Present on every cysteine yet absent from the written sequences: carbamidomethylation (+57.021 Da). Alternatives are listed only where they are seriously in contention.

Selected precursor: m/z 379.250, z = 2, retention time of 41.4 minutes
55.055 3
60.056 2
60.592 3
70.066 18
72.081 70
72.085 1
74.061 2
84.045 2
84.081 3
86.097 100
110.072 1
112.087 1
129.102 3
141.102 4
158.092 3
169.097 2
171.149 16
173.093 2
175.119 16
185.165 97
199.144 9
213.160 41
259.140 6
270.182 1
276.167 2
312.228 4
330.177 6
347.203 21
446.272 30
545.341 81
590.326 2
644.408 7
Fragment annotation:
175.119: y1 +R
276.167: y2 +T
347.203: y3 +A
446.272: y4 +V
545.341: y5 +V
644.408: y6 +V
213.160: b2 +LV
312.228: b3 +V
158.092: y1-NH3
259.140: y2-NH3
330.177: y3-NH3
185.165: a2
171.149: int VV-CO
173.093: int AT
199.144: int VV
270.182: int VVA
72.081: immonium V
74.061: immonium T
86.097: immonium L/I
112.087: immonium R-NH3
Plausible peptides:
1) LVVVATR, 99%
Modifications: none
Matched intensity: 92%
Cleavages seen: 6 of 6
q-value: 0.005
Precursor neutral mass: 756.485 Da
Termini: one end was not made by the enzyme
Order taken from the database: none

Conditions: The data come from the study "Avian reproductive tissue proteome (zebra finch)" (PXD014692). Sample source (organism): Taeniopygia guttata. Experimental condition: run type: fraction series; extract: RIPA buffer protein extract, SDS-PAGE in-gel tryptic digest. Protein digestion was performed with trypsin. Instrument: Q Exactive, HCD.